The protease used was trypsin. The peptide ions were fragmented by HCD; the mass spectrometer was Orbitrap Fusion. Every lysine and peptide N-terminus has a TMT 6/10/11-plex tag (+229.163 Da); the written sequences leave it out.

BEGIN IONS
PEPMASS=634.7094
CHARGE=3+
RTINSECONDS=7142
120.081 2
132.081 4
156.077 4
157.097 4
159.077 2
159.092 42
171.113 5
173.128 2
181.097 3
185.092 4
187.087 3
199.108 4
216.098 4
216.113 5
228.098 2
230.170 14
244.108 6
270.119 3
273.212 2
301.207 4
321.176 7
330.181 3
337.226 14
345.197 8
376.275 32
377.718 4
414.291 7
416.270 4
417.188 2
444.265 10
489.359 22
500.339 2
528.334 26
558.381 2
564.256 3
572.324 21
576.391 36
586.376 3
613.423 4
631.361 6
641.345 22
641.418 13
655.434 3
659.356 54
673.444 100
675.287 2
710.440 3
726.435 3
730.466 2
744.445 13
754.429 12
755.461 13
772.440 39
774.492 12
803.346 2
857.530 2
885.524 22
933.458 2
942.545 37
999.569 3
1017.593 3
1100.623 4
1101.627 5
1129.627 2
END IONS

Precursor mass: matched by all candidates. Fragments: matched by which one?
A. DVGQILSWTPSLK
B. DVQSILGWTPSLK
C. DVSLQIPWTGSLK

Answer: B (DVQSILGWTPSLK). Matched fragment ions of the b and y series: 9 for A, 14 for B and 8 for C.

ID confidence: 99%
Matched peaks:
mz,ion
157.10,internal-PS-28
159.09,immonium W
171.11,internal-LG
181.10,internal-TP-18
185.09,internal-PS
199.11,internal-TP
216.10,internal-QS
216.11,internal-GW-28
230.17,tag ion
244.11,internal-GW
337.23,y4^2
345.20,b1
376.28,y1
416.27,a2
444.27,b2
489.36,y2
558.38,y3-18
572.32,b3
576.39,y3
631.36,a4
641.35,b4-18
655.43,y4-18
659.36,b4
673.44,y4
744.45,a5
754.43,b5-18
772.44,b5
774.49,y5
857.53,a6
885.52,b6
942.55,b7
1017.59,y7